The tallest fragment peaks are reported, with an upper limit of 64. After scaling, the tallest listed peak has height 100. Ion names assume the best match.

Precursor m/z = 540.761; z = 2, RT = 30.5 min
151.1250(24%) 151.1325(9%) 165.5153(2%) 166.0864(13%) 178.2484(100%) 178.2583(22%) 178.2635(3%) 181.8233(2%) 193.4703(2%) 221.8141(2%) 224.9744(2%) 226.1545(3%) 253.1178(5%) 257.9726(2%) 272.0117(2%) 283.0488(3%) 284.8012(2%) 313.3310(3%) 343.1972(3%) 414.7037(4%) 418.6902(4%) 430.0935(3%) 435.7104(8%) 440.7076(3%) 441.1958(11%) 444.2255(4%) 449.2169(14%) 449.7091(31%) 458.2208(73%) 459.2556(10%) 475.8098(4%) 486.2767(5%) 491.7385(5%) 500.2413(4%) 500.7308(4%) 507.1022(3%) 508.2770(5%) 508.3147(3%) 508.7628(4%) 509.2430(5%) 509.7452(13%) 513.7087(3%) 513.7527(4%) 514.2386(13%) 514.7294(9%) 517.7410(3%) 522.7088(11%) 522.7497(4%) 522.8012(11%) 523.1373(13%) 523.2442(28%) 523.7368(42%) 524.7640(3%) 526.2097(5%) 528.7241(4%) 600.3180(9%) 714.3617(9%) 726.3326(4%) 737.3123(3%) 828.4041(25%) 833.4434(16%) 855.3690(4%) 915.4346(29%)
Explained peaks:
* 166.0864 = y1
* 226.1545 = b2
* 253.1178 = y2
* 414.7037 = b7++
* 449.2169 = b8-H2O++
* 449.7091 = b8-NH3++
* 458.2208 = b8++
* 486.2767 = b4
* 508.7628 = parent-CH4SO++
* 600.3180 = b5
* 714.3617 = b6
* 828.4041 = b7
* 855.3690 = y7
* 915.4346 = b8
Candidate sequences:
- KPM[Oxidation]LNNNSF - 99%
Modifications: oxidation on M3 | Matched intensity: 33% | Residues whose order the peaks leave open: K1-P2, M3-L4

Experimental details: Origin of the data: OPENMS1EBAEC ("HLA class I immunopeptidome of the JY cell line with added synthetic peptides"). The sample analysed here came from Homo sapiens. Prep note: protease digestion skipped. Fragmented by CID.